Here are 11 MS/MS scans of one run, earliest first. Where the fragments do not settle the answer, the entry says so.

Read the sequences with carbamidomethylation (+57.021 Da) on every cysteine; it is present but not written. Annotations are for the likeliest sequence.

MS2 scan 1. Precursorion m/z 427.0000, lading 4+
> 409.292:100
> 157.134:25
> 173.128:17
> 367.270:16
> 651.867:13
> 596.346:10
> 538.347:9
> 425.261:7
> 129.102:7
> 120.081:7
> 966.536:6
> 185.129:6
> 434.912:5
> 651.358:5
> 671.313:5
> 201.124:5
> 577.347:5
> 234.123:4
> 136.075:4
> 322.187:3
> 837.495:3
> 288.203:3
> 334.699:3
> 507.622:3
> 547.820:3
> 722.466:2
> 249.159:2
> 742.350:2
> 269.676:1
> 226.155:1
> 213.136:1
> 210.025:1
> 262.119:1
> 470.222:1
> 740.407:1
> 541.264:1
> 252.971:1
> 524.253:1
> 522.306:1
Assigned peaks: 288.20: y2 +LR, 425.26: y3 +H, 213.14: y3(2+), 538.35: y4 +L, 269.68: y4(2+), 722.47: y6 +AL, 837.50: y7 +D, 966.54: y8 +E, 547.82: y9(2+) +K, 596.35: y10(2+) +P, 185.13: b2 +AI, 651.87: y11-17(2+), 157.13: a2, 470.22: internal-PKED, 541.26: internal-PKEDA
Rank 1: AISIQPKEDALLHLR isolated at M+1
P(correct): 95%
Bond coverage: 9 of 14

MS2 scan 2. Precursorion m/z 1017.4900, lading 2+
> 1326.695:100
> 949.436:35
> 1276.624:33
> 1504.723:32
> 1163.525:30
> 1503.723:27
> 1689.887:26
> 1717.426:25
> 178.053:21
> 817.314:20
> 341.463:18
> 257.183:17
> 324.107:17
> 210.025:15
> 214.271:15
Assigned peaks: 949.44: y9, 1163.53: y11 +DV, 1276.62: y12 +L
Rank 1: TQDNAVQLDVSAEADSLEK isolated at M+1
P(correct): 55%
Alternative assignments: something unlisted 45%

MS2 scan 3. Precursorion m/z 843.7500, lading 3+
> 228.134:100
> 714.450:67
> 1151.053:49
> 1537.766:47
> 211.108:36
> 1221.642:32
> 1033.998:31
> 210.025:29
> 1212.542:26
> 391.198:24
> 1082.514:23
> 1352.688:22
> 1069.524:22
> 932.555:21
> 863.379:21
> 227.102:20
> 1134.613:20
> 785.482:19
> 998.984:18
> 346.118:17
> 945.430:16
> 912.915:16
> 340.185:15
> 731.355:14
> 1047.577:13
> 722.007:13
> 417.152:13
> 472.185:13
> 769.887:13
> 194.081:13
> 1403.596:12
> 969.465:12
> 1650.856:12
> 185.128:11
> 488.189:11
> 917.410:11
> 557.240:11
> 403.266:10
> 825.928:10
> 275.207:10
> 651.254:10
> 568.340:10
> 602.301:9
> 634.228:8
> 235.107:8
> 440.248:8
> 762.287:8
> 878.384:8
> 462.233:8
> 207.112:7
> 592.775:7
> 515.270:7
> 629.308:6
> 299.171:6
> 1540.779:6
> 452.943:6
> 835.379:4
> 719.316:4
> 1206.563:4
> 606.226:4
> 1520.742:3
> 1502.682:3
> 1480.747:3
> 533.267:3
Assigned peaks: 275.21: y2 +KK, 403.27: y3 +Q, 714.45: y6 +PTL, 785.48: y7 +A, 932.56: y8 +F, 1047.58: y9 +D, 1134.61: y10 +S, 1221.64: y11 +S, 1352.69: y12 +M, 1480.75: y13 +Q, 1537.77: y14 +G, 1650.86: y15 +I, 825.93: y15(2+), 1034.00: y19(2+), 1069.52: y20(2+) +A, 1151.05: y21(2+) +Y, 228.13: b2 +VQ, 391.20: b3 +Y, 462.23: b4 +A, 533.27: b5 +A, 878.38: b8 +CNA, 1520.74: y14-17, 1206.56: y22-17(2+), 211.11: b2-17, 185.13: internal-AI, 207.11: internal-YA-28, 235.11: internal-YA, 299.17: internal-NAI, 346.12: internal-ACN, 417.15: internal-AACN, 440.25: internal-PTLQ, 568.34: internal-PTLQK
Rank 1: VQYAACNAIGQMSSDFAPTLQKK isolated at M+1
P(correct): 99%
Bond coverage: 16 of 22

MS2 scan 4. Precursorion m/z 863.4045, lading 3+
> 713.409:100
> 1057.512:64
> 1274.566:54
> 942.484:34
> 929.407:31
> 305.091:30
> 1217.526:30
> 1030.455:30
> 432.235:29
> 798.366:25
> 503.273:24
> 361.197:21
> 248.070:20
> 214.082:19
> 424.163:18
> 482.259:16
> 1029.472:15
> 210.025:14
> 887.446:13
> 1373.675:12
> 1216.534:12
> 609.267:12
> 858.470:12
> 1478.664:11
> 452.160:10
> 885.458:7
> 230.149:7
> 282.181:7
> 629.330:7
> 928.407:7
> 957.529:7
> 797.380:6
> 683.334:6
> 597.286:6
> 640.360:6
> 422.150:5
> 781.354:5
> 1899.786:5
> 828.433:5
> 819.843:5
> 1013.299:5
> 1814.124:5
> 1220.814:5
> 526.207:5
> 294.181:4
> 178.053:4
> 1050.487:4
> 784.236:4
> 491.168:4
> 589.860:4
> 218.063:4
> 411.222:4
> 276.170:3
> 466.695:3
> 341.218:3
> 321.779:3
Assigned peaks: 294.18: y2 +FK, 482.26: y4 +ST, 683.33: y6 +SN, 798.37: y7 +N[+0.9840], 929.41: y8 +M, 1030.46: y9 +T, 1216.53: y10 +W, 230.15: b2 +TK, 640.36: b6, 858.47: b8 +FA, 957.53: b9 +V, 276.17: y2-18
Rank 1: TKPALEFAVNGDEWTMN[+0.9840]SNSTFK
P(correct): 40%
Alternative assignments: TKPALEFAVNGDEWTMNSN[+0.9840]STFK 40%; TKPALEFAVN[+0.9840]GDEWTMNSNSTFK 15%
The doubt is over which residue is modified.

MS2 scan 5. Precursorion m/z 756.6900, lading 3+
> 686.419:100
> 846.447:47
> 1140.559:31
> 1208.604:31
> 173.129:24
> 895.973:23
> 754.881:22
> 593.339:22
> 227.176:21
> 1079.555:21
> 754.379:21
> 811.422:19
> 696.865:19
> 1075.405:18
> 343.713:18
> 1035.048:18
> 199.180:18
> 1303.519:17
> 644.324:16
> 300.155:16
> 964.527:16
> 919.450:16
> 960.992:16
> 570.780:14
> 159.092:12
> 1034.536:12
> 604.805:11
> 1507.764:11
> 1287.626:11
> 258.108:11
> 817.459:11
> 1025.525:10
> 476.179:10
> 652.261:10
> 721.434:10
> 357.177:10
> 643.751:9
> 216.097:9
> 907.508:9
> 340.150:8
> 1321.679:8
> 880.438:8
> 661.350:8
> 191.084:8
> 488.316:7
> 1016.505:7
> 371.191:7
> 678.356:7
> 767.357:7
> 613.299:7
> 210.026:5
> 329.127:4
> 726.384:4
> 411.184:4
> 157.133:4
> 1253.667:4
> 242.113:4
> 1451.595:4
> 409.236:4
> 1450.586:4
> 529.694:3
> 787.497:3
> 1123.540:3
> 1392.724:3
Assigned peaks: 488.32: y4, 686.42: y6 +PT, 343.71: y6(2+), 817.46: y7 +M, 409.24: y7(2+), 964.53: y8 +F, 1079.56: y9 +D, 1075.41: b9, 1303.52: b11 +ID, 652.26: b11(2+), 1450.59: b12 +F, 529.69: b9-17(2+), 643.75: b11-17(2+), 159.09: imm(W), 1451.60: b12 M+1
Rank 1: WDESRGDDNIDFMPTILSR isolated at M+1
P(correct): 90%
Bond coverage: 6 of 18

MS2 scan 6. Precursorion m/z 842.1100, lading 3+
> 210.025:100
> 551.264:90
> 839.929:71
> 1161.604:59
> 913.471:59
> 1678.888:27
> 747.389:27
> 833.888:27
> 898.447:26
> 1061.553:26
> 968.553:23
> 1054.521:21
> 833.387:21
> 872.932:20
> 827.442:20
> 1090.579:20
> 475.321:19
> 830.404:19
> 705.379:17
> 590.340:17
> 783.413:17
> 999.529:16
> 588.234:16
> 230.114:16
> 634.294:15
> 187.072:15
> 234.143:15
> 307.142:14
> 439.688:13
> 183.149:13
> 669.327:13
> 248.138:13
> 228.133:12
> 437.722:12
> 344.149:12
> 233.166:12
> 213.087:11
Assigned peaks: 234.14: y2 +SK, 475.32: y4 +LK, 590.34: y5 +D, 705.38: y6 +D, 1161.60: y10, 1678.89: y15, 839.93: y15(2+), 913.47: y16(2+) +F, 827.44: b8-18
Rank 1: IGTQQGLFPSSFVTNQLDDLKSK isolated at M+1
P(correct): 85%
Alternative assignments: something unlisted 15%
Bond coverage: 7 of 22

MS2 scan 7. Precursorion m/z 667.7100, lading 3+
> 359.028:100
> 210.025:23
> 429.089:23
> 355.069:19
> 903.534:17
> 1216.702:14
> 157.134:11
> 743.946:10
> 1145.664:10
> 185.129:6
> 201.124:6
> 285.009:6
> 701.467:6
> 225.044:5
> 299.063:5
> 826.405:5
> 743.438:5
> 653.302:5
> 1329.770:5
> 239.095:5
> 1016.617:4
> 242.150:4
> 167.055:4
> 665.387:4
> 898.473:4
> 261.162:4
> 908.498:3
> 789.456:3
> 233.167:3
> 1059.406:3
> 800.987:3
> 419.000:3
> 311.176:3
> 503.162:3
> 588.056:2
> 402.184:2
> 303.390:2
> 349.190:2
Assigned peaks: 701.47: y6, 903.53: y8 +SD, 1016.62: y9 +I, 1145.66: y10 +E, 1216.70: y11 +A, 1329.77: y12 +I, 665.39: y12(2+), 743.44: y14(2+) +GV, 908.50: y17(2+) +GCI, 185.13: b2 +IA, 242.15: b3 +G, 402.18: b4 +C, 157.13: a2, 743.95: y14(2+) M+1
Rank 1: IAGCIGVIAEISDTALLKR isolated at M+1
P(correct): 99%
Bond coverage: 10 of 18

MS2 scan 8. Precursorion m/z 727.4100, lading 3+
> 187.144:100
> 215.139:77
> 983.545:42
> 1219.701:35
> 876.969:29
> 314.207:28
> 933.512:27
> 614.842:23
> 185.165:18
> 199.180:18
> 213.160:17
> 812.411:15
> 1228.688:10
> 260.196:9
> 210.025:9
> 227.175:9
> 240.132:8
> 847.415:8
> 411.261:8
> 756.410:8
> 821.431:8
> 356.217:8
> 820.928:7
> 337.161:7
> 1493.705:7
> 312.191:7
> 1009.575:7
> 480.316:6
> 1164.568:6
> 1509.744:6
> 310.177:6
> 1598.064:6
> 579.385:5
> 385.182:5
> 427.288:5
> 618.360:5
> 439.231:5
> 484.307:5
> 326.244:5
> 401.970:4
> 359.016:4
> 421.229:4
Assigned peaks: 260.20: y2 +IK, 187.14: y3(2+) +I, 1009.58: y8, 1219.70: y10 +PI, 756.41: y12(2+) +YQ[+0.9840], 820.93: y13(2+) +E, 983.55: y16(2+) +VLL, 215.14: b2 +TL, 314.21: b3 +V, 427.29: b4 +L, 484.31: y4-18, 812.41: y13-17(2+), 185.17: internal-LV-28, 199.18: internal-LL-28, 213.16: internal-LV, 227.18: internal-LL, 326.24: internal-LVL, 356.22: internal-LLE, 821.43: y13(2+) M+1
Rank 1: TLVLLEYQ[+0.9840]PIKSYEEIIK
P(correct): 55%
Alternative assignments: TLVLLEYQPIKSYEEIIK isolated at M+1 40%
Deamidation and a 13C precursor both add about 1 Da.

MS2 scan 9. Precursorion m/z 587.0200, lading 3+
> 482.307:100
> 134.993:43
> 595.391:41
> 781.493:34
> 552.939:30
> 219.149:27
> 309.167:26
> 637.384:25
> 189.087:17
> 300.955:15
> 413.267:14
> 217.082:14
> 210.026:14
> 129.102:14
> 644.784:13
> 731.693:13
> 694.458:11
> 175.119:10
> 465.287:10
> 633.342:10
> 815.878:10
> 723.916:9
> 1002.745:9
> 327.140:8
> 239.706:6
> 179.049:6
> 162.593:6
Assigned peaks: 175.12: y1 +R, 482.31: y4 +PPI, 595.39: y5 +L, 694.46: y6 +V, 781.49: y7 +S, 633.34: b6-18, 219.15: a2
Rank 1: FVGFTVVNLSVLPPIR isolated at M+1
P(correct): 85%
Alternative assignments: something unlisted 15%
Bond coverage: 5 of 15

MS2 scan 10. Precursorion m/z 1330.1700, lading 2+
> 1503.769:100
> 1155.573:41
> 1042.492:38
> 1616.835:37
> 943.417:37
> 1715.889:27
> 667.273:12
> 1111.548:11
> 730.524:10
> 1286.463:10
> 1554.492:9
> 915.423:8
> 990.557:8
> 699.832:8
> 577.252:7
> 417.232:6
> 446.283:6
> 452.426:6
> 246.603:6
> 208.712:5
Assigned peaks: 1503.77: y13, 1616.84: y14 +L, 1715.89: y15 +V, 667.27: b5, 943.42: b7 +YI, 1042.49: b8 +V, 1155.57: b9 +L, 915.42: a7
Rank 1: YKEMDYIVLPIDMETIDTLVEK isolated at M+1
P(correct): 60%
Alternative assignments: something unlisted 40%

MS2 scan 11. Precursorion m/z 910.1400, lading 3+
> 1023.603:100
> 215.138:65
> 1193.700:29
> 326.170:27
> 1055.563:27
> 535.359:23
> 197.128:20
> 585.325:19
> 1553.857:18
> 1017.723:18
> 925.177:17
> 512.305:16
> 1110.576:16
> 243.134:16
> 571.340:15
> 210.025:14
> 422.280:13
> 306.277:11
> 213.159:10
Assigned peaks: 535.36: y4, 1023.60: y8, 512.31: y8(2+), 1193.70: y10 +GL, 243.13: b2 +EI, 326.17: b3-18, 215.14: a2
Rank 1: EITFQNAEELTEEGLPFMILFKK isolated at M+1
P(correct): 55%
Alternative assignments: something unlisted 45%

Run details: The sample originates from Caenorhabditis elegans. The digesting enzyme was trypsin. Instrument of acquisition: Q Exactive.